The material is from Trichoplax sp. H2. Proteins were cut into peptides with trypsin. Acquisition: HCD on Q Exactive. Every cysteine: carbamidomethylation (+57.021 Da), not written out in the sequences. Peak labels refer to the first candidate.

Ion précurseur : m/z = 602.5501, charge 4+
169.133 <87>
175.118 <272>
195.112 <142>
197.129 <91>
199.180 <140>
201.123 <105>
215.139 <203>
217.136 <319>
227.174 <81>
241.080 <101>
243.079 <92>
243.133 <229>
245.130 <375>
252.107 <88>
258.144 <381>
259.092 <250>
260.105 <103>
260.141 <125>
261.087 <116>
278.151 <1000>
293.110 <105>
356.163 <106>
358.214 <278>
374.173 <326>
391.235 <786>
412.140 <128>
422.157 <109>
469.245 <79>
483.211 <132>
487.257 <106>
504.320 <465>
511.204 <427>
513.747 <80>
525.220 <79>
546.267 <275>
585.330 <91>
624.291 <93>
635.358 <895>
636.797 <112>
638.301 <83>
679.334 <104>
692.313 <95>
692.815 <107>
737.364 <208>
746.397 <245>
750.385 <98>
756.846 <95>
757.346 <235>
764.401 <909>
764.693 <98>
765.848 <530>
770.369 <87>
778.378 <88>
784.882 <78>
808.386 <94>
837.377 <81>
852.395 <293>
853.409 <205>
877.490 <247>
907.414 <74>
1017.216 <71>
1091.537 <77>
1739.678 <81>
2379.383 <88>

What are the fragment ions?
278.151 -> y2 +MK; 391.235 -> y3 +L; 504.320 -> y4 +L; 635.358 -> y5 +M; 764.401 -> y6 +E; 877.490 -> y7 +I; 778.378 -> y12^2+; 260.105 -> b2 +VC; 511.204 -> b4 +NH; 624.291 -> b5 +L; 737.364 -> b6 +L; 852.395 -> b7 +D; 636.797 -> b10^2+ +KYE; 765.848 -> b12^2+ +EE; 260.141 -> y2-H2O; 746.397 -> y6-H2O; 692.313 -> b11-H2O^2+; 692.815 -> b11-NH3^2+; 756.846 -> b12-H2O^2+; 757.346 -> b12-NH3^2+; 483.211 -> a4; 199.180 -> internal LL-CO; 215.139 -> internal EI-CO; 217.136 -> internal ML-CO; 227.174 -> internal LL; 241.080 -> internal EE-H2O; 243.079 -> internal EM-H2O; 243.133 -> internal EI; 245.130 -> internal ML; 252.107 -> internal NH; 259.092 -> internal EE; 261.087 -> internal EM; 293.110 -> internal YE; 356.163 -> internal IEM-H2O; 358.214 -> internal MLL; 374.173 -> internal IEM; 412.140 -> internal CNH; 422.157 -> internal YEE; 487.257 -> internal IEML; 525.220 -> internal CNHL

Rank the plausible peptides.
VCNHLLDKYEEEIEMLLMK
Conf.: 99%